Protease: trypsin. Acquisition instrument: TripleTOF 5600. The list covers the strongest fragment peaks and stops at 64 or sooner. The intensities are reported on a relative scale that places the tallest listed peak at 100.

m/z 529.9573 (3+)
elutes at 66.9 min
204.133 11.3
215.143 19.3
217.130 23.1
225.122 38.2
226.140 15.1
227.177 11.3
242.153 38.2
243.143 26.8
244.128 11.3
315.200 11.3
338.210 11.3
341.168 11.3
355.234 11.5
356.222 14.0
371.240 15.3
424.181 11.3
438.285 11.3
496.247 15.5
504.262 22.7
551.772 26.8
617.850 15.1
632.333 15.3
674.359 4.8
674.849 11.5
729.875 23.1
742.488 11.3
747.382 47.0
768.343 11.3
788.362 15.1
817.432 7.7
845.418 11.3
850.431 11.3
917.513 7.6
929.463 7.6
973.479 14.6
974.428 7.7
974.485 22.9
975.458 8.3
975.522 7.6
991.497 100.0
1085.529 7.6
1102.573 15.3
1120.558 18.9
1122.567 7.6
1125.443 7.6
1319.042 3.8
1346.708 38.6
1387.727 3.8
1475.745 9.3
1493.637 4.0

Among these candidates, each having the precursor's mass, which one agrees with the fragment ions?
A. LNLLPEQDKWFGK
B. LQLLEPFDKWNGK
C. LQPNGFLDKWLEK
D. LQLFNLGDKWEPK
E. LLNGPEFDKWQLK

Option B: LQLLEPFDKWNGK. Matched b and y ions by option: 1 for A, 9 for B, 2 for C, 3 for D and 1 for E.

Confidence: 0.99
Assigned peaks: {"y2": 204.133, "b2-NH3": 225.122, "int LL": 227.177, "b2": 242.153, "int DK": 244.128, "b3-NH3": 338.210, "b3": 355.234, "y8++": 496.247, "y4": 504.262, "y9-H2O++": 551.772, "y6": 747.382, "y8-H2O": 973.479, "y8-NH3": 974.485, "y8": 991.497, "y9": 1120.558, "y11": 1346.708}